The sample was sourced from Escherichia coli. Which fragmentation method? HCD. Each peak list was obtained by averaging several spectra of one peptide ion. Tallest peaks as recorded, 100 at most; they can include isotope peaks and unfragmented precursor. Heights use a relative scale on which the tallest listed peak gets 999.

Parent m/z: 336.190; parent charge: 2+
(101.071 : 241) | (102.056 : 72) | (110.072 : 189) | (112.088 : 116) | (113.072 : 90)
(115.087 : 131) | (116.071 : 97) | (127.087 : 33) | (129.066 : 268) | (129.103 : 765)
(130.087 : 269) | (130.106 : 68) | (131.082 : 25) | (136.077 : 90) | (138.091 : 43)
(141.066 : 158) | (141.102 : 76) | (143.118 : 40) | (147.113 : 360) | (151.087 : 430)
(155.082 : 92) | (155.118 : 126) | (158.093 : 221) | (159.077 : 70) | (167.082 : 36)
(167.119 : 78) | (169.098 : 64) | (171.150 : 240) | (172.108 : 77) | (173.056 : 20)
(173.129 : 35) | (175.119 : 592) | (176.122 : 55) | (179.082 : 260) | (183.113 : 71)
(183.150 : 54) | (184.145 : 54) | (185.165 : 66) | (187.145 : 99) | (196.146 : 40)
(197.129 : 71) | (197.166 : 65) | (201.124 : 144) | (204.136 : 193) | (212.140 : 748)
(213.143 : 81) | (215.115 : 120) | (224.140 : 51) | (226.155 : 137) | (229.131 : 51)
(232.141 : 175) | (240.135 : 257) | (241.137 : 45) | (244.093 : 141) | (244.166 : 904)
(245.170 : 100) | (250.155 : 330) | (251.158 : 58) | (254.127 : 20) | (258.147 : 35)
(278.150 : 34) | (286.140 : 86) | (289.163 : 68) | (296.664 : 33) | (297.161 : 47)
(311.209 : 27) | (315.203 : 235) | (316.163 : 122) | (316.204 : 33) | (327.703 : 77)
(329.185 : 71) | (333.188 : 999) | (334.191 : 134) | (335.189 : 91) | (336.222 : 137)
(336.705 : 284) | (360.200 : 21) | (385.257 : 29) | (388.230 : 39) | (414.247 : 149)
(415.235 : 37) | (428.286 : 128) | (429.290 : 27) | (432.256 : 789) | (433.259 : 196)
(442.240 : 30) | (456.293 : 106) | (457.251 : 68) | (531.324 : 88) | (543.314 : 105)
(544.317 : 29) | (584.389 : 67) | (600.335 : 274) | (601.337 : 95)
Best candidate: AGDIAPK, 0.99
Calculated monoisotopic mass: 670.3650 Da
Explained intensity: 30%
Backbone bonds with an ion: 6 of 6
Protein: Peroxiredoxin Bcp (bcp, P0AE52)
Location: 6-12
Organism: Escherichia coli
Fragment ions: 101.071: a2, 129.066: b2, 129.103: y1-H2O, 130.087: y1-NH3, 130.106: y1-H2O M+1, 147.113: y1, 226.155: y2-H2O, 244.093: b3, 244.166: y2, 245.170: y2 M+1, 286.140: internal GDI, 315.203: y3, 316.204: y3 M+1, 428.286: y4, 429.290: y4 M+1, 543.314: y5, 544.317: y5 M+1, 600.335: y6, 601.337: y6 M+1